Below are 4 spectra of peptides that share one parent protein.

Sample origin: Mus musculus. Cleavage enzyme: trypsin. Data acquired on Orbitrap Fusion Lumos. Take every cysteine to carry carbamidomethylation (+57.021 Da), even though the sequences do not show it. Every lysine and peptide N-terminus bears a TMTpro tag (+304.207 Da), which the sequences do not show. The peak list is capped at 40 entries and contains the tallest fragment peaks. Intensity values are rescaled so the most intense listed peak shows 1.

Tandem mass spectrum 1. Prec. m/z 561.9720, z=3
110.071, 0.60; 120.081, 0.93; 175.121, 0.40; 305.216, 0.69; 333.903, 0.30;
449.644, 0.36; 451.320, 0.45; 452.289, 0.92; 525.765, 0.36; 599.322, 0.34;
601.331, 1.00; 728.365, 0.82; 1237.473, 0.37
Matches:
1. FM[Oxidation]ELLEPLSER 99%
Peak assignments: 175.12: y1, 601.33: y5, 452.29: b1, 599.32: b2, 728.37: b3, 120.08: Imm-F, 305.22: tag ion

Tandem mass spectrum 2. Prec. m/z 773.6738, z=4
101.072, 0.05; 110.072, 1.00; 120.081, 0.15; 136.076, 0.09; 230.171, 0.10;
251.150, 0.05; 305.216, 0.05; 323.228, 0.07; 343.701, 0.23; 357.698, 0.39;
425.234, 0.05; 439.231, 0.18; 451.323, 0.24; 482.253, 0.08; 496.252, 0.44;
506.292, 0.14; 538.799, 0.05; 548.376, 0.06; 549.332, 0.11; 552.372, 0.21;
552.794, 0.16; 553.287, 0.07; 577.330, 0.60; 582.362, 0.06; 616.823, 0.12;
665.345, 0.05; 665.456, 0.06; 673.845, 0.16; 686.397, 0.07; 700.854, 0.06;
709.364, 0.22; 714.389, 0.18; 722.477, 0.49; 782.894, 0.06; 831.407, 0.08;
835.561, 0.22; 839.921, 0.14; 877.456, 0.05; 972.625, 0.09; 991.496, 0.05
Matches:
1. SNAHYNLQNAFNLAEQHLGLTK 99%
Peak assignments: 451.32: y1, 552.37: y2, 665.46: y3, 722.48: y4, 835.56: y5, 972.63: y6, 506.29: b2, 577.33: b3, 714.39: b4, 357.70: b4²⁺, 877.46: b5, 439.23: b5²⁺, 991.50: b6, 496.25: b6²⁺, 552.79: b7²⁺, 616.82: b8²⁺, 673.85: b9²⁺, 709.36: b10²⁺, 782.89: b11²⁺, 839.92: b12²⁺, 700.85: b10-NH3²⁺, 831.41: b12-NH3²⁺, 549.33: a3, 686.40: a4, 251.15: int HL, 101.07: Imm-Q, 110.07: Imm-H, 120.08: Imm-F, 136.08: Imm-Y, 305.22: tag ion

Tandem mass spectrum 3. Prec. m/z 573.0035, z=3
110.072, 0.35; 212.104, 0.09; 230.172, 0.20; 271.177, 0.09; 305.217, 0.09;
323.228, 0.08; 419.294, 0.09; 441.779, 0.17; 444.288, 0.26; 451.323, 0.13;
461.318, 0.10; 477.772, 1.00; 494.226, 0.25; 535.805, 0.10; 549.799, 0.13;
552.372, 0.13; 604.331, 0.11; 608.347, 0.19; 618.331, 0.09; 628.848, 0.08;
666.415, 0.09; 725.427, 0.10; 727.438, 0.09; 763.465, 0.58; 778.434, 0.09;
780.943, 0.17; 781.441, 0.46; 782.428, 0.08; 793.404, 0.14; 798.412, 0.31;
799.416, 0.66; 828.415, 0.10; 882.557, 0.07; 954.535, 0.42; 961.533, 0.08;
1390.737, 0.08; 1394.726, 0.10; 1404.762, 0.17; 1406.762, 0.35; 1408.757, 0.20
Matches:
1. RPPSPDPNTK 99%
Peak assignments: 451.32: y1, 552.37: y2, 666.42: y3, 763.47: y4, 628.85: y9²⁺, 461.32: b1, 954.54: b6, 477.77: b6²⁺, 271.18: b2-NH3²⁺, 725.43: b4-NH3, 494.23: int PPSPD, 305.22: tag ion

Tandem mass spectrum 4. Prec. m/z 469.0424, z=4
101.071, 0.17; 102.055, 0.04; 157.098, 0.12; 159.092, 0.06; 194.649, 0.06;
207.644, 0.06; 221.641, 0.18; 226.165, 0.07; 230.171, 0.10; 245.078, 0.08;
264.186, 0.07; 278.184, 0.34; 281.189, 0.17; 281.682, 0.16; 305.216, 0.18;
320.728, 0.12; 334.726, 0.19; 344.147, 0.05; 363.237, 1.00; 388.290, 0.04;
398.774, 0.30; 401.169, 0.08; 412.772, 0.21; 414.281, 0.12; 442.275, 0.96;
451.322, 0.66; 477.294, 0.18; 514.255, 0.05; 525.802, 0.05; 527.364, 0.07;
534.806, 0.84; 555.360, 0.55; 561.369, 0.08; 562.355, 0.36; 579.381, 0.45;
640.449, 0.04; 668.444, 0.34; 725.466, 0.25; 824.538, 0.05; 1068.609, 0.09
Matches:
1. HLLGVEDLLQK 99%
Peak assignments: 451.32: y1, 226.17: y1²⁺, 579.38: y2, 442.28: b1, 221.64: b1²⁺, 555.36: b2, 278.18: b2²⁺, 668.44: b3, 334.73: b3²⁺, 725.47: b4, 363.24: b4²⁺, 824.54: b5, 412.77: b5²⁺, 477.29: b6²⁺, 1068.61: b7, 534.81: b7²⁺, 561.37: y2-H2O, 562.36: y2-NH3, 281.68: y2-NH3²⁺, 525.80: b7-H2O²⁺, 414.28: a1, 527.36: a2, 640.45: a3, 157.10: int GV, 245.08: int ED, 344.15: int VED, 401.17: int GVED, 101.07: Imm-Q, 102.06: Imm-E, 305.22: tag ion

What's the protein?
Spectrin beta chain, non-erythrocytic 1 (Sptbn1, Q62261).